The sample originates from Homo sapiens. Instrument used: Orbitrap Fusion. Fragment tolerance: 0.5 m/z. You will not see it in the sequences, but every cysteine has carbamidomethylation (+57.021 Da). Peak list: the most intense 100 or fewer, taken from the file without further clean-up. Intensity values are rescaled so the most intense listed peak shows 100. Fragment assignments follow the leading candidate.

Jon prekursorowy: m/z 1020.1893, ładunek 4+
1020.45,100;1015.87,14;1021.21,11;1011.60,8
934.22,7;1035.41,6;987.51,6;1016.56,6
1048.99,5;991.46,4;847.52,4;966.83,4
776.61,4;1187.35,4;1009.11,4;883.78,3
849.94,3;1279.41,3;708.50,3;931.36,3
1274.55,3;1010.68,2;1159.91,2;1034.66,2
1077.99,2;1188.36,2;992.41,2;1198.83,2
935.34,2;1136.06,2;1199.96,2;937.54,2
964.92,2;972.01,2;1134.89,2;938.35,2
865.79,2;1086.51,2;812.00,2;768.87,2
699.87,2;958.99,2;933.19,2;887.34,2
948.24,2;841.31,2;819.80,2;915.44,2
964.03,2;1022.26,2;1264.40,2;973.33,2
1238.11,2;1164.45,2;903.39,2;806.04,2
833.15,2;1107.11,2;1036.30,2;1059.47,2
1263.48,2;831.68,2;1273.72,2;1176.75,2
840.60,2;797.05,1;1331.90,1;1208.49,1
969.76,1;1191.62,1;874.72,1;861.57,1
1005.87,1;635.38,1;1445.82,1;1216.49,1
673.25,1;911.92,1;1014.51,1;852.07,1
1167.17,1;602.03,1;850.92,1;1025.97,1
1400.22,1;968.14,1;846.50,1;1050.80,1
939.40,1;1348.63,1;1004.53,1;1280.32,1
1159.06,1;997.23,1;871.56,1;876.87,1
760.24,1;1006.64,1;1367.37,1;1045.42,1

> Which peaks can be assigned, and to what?
673.25 → y6
760.24 → y7 +S
934.22 → y9 +SS
1035.41 → y10 +T
1164.45 → y11 +E
1279.41 → y12 +D
1034.66 → y18^2+
1159.91 → y20^2+ +DK(+8.01)
1187.35 → b11
1005.87 → b19^2+
1134.89 → b21^2+ +EE
1400.22 → b25^2+
1048.99 → b28^3+ +DET
1015.87 → precursor-H2O^4+
935.34 → y9 iso1
1036.30 → y10 iso1
1188.36 → b11 iso1
1280.32 → y12 iso1

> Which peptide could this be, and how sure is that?
  DTDSDR(+10.01)EAGTETGGENNDK(+8.01)EEEEK(+8.01)K(+8.01)DETSSSSEANSR(+10.01) 99%

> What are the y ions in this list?
y6, y7, y9, y10, y11, y12, y18 and y20.